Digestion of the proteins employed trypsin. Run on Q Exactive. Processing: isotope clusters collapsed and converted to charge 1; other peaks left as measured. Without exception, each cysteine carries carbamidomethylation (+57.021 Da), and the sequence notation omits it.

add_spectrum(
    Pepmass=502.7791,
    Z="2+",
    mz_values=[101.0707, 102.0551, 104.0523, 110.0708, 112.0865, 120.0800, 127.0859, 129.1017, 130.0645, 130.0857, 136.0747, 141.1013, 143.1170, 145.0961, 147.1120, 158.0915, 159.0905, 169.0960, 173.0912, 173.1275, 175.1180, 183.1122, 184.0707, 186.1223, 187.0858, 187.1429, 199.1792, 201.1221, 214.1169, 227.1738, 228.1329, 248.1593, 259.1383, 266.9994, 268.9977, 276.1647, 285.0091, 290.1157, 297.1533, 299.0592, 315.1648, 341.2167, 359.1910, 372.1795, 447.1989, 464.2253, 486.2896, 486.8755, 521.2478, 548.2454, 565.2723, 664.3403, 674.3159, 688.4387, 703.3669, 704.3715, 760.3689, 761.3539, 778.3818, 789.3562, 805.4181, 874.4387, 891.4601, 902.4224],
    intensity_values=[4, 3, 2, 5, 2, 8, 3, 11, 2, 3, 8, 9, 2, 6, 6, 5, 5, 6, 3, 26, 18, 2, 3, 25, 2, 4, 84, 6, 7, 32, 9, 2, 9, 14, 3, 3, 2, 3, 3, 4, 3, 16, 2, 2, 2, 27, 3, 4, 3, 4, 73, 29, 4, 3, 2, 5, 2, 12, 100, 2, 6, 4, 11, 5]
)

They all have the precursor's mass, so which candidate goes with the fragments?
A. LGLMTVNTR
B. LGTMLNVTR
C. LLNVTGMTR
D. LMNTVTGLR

C: LLNVTGMTR. How many b and y ions does each candidate match? 3 for A, 3 for B, 9 for C and 2 for D.

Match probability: 0.99
Peak annotations: {"immonium M": 104.0523, "immonium R-NH3": 112.0865, "y1-NH3": 158.0915, "internal VT-CO": 173.1275, "y1": 175.1180, "internal VT-H2O": 183.1122, "internal NV-CO": 186.1223, "a2": 199.1792, "internal VT": 201.1221, "internal NV": 214.1169, "b2": 227.1738, "internal LN": 228.1329, "y2-NH3": 259.1383, "y2": 276.1647, "internal TGM": 290.1157, "internal NVT-H2O": 297.1533, "internal NVT": 315.1648, "b3": 341.2167, "y4-NH3": 447.1989, "y4": 464.2253, "y5-NH3": 548.2454, "y5": 565.2723, "y6": 664.3403, "y7-H2O": 760.3689, "y7-NH3": 761.3539, "y7": 778.3818, "y8-NH3": 874.4387, "y8": 891.4601}